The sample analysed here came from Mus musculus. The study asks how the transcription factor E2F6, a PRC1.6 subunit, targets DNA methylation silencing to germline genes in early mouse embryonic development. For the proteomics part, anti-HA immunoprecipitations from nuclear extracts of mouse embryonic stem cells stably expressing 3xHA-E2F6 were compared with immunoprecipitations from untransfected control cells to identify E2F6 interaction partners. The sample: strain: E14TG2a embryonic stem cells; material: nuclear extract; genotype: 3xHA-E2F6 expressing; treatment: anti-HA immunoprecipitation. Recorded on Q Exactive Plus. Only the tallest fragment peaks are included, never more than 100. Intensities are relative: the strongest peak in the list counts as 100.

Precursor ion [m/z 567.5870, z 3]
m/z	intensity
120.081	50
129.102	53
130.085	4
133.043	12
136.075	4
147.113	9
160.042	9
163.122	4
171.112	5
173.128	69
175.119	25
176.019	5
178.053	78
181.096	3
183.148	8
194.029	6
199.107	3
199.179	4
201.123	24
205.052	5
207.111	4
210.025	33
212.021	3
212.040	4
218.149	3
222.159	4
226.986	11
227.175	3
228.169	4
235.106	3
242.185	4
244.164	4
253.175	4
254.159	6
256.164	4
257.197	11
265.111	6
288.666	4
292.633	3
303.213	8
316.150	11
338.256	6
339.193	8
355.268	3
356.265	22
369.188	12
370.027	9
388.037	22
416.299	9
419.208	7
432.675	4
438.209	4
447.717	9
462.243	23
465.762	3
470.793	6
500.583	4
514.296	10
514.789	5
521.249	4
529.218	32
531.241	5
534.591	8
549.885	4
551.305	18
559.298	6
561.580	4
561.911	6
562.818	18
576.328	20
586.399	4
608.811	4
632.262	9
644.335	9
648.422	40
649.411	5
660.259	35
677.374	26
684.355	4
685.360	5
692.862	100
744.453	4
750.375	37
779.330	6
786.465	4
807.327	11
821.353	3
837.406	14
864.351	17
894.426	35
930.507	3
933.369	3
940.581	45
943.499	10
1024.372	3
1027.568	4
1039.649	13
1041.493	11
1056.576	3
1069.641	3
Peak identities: {"175.119": "y1", "303.213": "y2", "416.299": "y3", "576.328": "y4", "288.666": "y4²⁺", "677.374": "y5", "339.193": "y5²⁺", "837.406": "y6", "419.208": "y6²⁺", "894.426": "y7", "447.717": "y7²⁺", "1041.493": "y8", "521.249": "y8²⁺", "254.159": "b2", "369.188": "b3", "529.218": "b4", "265.111": "b4²⁺", "660.259": "b5", "807.327": "b6", "864.351": "b7", "432.675": "b7²⁺", "1024.372": "b8", "559.298": "y4-NH3", "632.262": "a5", "779.330": "a6", "561.580": "precursor-H2O³⁺", "561.911": "precursor-NH3³⁺", "120.081": "imm. F", "133.043": "imm. C(cam)"}
Candidate: RPDC[Carbamidomethyl]MFGC[Carbamidomethyl]TC[Carbamidomethyl]LKR
Posterior probability: 0.99
PTMs: carbamidomethylation on C4, carbamidomethylation on C8 and carbamidomethylation on C10
Elemental formula: C68H113N23O20S4
Error: -1.4 ppm
Intensity explained: 31%
From protein: MAX gene-associated protein (Mga, A2AWL7)
Residues: 1070-1082
Species: Mus musculus
Measured neutral mass: 1699.739 Da
Stretches of unproven order: R1-P2